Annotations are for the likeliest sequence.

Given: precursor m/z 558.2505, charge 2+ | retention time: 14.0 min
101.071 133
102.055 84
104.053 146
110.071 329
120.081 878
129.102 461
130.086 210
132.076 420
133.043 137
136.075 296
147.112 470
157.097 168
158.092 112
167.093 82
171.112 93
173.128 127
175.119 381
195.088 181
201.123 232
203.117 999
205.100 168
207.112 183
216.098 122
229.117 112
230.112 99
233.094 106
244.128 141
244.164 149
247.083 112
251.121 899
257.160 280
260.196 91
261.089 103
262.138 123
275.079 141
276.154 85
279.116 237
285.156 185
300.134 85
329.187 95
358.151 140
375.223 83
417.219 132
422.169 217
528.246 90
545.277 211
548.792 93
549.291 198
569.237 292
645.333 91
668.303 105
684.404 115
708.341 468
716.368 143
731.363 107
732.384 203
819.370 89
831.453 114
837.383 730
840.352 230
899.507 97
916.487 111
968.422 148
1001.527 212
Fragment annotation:
175.119,y(1)
417.219,y(3)
545.277,y(4)
708.341,y(5)
837.383,y(6)
968.422,y(7)
279.116,b(2)
158.092,y(1)-NH3
528.246,y(4)-NH3
819.370,y(6)-H2O
251.121,a(2)
101.071,imm(Q)
102.055,imm(E)
104.053,imm(M)
120.081,imm(F)
136.075,imm(Y)
Candidate peptides:
- FMEYQNQR (confidence 0.99)
Elemental formula: C48H70N14O15S
Calculated mass: 1114.4866 Da
Precursor mass error: -0.1 ppm
Bond coverage: 6 of 7
Precursor neutral mass: 1114.486 Da
Residues the ladder does not order: N6-Q7
Further peaks fit a co-eluting peptide: NC(+57.02)GDVFC(+57.02)DK [z=2] - y(1) 147.112, y(2) 262.138, b(2) 275.079, y(3) 422.169, y(4) 569.237, y(5) 668.303, y(7) 840.352

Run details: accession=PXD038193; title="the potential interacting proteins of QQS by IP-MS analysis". Sample species: Arabidopsis thaliana. Experimental condition: material: anthers; time: flower stage 12-15; genotype: QQS overexpression (35S:QQS-Flag); extract: anti-FLAG immunoprecipitation. Digestion enzyme: trypsin. Instrument = LTQ; fragmentation = HCD.